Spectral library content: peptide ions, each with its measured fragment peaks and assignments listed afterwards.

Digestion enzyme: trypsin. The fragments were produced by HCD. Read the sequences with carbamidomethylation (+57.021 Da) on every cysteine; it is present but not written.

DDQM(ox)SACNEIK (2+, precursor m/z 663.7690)
147.113 ... 41 y1
185.056 ... 27
195.077 ... 7
203.067 ... 17 a2
231.061 ... 47 b2
244.093 ... 7 int(DQ)
246.182 ... 6
248.089 ... 20
259.077 ... 8
260.196 ... 38 y2
272.125 ... 19
276.102 ... 5 int(QM(ox))
323.101 ... 5
324.085 ... 5
328.095 ... 6
341.110 ... 15 b3-H2O
346.107 ... 5
359.119 ... 40 b3
371.230 ... 6 y3-H2O
389.240 ... 6 y3
391.200 ... 7
393.253 ... 7
404.128 ... 14
419.195 ... 18
422.243 ... 14
442.162 ... 5
503.287 ... 19 y4
506.161 ... 16 b4
539.742 ... 17 y9-H2O 2+
562.202 ... 17
599.368 ... 30
645.376 ... 14
646.359 ... 32
734.348 ... 42 y6
803.381 ... 19 y7-H2O
821.381 ... 100 y7
904.414 ... 34 y8-CH4SO
905.429 ... 14
968.419 ... 33 y8
1079.455 ... 7 y9-NH3
Match probability: 0.99

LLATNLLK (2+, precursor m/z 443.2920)
143.118 ... 27
147.113 ... 8 y1
171.113 ... 8
185.129 ... 2 int(LA)
199.180 ... 82 a2
200.139 ... 4 int(NL-CO)
216.098 ... 8 int(TN)
227.175 ... 21 b2
228.134 ... 5 int(NL)
235.108 ... 4
244.165 ... 13 y4 2+
260.197 ... 14 y2
263.103 ... 4
269.124 ... 10 int(ATN-H2O)
286.139 ... 7
287.135 ... 26 int(ATN)
323.208 ... 4
329.182 ... 10 int(TNL)
341.218 ... 62
372.223 ... 15
373.282 ... 7 y3
382.209 ... 4
400.219 ... 29 int(LATN)
454.304 ... 4
468.280 ... 7
478.267 ... 2
485.307 ... 7 a5
487.324 ... 8 y4
495.293 ... 4 b5-H2O
496.283 ... 5
513.304 ... 12 b5
581.363 ... 2
588.372 ... 19 y5
609.360 ... 2 b6-NH3
626.385 ... 2 b6
641.394 ... 8 y6-H2O
659.314 ... 2
659.408 ... 100 y6
716.399 ... 10
772.491 ... 33 y7
Match probability: 0.99

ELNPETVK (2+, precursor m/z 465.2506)
141.065 ... 6
143.118 ... 60
147.113 ... 27 y1
171.113 ... 31
173.128 ... 6
197.128 ... 69
215.139 ... 66 a2
225.123 ... 20 b2-H2O
226.119 ... 7
227.102 ... 17 int(PE)
243.133 ... 9 b2
246.180 ... 11 y2
260.197 ... 13
287.166 ... 18 y5 2+
294.145 ... 10
297.151 ... 10
310.139 ... 14 int(PET-H2O)
327.160 ... 13
328.150 ... 19 int(PET)
339.167 ... 20 b3-H2O
347.228 ... 24 y3
409.209 ... 9
424.183 ... 6
427.217 ... 9 int(PETV)
446.262 ... 9
458.258 ... 5 y4-H2O
476.272 ... 13 y4
483.222 ... 5
517.297 ... 15
523.251 ... 7
555.314 ... 14 y5-H2O
573.323 ... 100 y5
588.335 ... 18
669.360 ... 7 y6-H2O
670.345 ... 8 y6-NH3
687.365 ... 40 y6
689.381 ... 30
698.336 ... 10
742.410 ... 7
760.420 ... 60
Match probability: 0.99

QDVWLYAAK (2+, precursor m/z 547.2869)
147.113 ... 54 y1
157.133 ... 17
159.091 ... 63 immonium W
171.149 ... 95
173.092 ... 16
173.128 ... 14
175.119 ... 47
199.144 ... 60
199.180 ... 14
201.086 ... 14
201.124 ... 13 y2-NH3
206.054 ... 34
207.112 ... 21
213.087 ... 15
214.119 ... 20
217.082 ... 19
218.150 ... 41 y2
221.128 ... 14
226.082 ... 21 b2-H2O
234.048 ... 22
235.109 ... 14
249.123 ... 15
260.197 ... 13
270.181 ... 37
306.159 ... 42
357.249 ... 100
427.230 ... 13
446.131 ... 54
452.251 ... 48 y4
512.215 ... 13 b4-NH3
534.271 ... 37 int(WLYA)
565.339 ... 45 y5
624.310 ... 15 b5-H2O
647.352 ... 43
712.438 ... 21
751.418 ... 20 y6
762.382 ... 58
774.832 ... 13
859.432 ... 20
896.558 ... 72
Match probability: 0.99

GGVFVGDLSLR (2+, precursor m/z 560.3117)
147.113 ... 7
169.097 ... 3
173.129 ... 6 int(LS-CO)
175.119 ... 14 y1
186.124 ... 7 a3
187.144 ... 7
197.129 ... 3
201.124 ... 4 int(LS)
214.119 ... 35 b3
215.139 ... 4
219.149 ... 21 int(VF-CO)
223.155 ... 3
244.129 ... 3
244.166 ... 11
247.145 ... 8 int(VF)
268.166 ... 4
285.195 ... 3
288.202 ... 2 y2
294.683 ... 2
316.164 ... 3
333.193 ... 12 a4
355.161 ... 2
358.211 ... 3 y3-NH3
361.187 ... 10 b4
375.236 ... 6 y3
432.261 ... 7
488.319 ... 36 y4
519.926 ... 2
603.349 ... 9 y5
649.794 ... 2
656.370 ... 2
660.367 ... 100 y6
660.479 ... 3
733.867 ... 4
741.435 ... 3
759.435 ... 51 y7
759.569 ... 2
784.386 ... 7
857.494 ... 2
906.504 ... 35 y8
Match probability: 0.99